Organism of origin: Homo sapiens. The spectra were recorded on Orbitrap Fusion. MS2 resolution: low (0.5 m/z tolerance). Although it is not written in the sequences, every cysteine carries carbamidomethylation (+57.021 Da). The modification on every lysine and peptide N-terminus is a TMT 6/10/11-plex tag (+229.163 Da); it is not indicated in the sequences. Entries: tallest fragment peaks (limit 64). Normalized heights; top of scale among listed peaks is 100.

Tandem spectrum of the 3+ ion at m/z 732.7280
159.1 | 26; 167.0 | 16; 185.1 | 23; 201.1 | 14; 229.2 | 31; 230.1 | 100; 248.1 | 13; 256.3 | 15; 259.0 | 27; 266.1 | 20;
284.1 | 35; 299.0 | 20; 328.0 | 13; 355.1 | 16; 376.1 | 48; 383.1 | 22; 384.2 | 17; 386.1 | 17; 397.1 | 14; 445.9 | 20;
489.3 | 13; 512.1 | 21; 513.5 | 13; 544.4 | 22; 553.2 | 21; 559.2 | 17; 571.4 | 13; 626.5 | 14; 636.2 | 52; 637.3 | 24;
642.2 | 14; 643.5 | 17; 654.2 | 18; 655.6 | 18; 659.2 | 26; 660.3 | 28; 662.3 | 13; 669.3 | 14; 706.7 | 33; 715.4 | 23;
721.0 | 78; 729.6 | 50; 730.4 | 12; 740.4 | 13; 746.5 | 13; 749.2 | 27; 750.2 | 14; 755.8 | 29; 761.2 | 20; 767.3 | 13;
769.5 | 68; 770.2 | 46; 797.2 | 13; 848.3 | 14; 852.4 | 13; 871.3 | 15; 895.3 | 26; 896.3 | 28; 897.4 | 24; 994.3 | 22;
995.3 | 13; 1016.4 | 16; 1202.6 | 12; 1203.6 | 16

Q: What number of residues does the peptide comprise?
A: 15 amino acid residues.

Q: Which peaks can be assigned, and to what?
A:
376.1: y3 +VEE
659.2: y6 +PSV
1202.6: y8 +WK
715.4: y10^2 +QV
397.1: b1 +S[+79.9663]
553.2: b3 +GV
654.2: b4 +T
767.3: b5 +I
895.3: b6 +Q
994.3: b7 +V
769.5: b9^2 +WK
259.0: y2-18
636.2: b4-18
669.3: b5-98
749.2: b5-18
797.2: b6-98
159.1: Imm-W
637.3: b4-18 iso1
750.2: b5-18 iso1
995.3: b7 iso1

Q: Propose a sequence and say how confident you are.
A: {"S[+79.9663]GVTIQVWKPSVVEE": "almost certain"}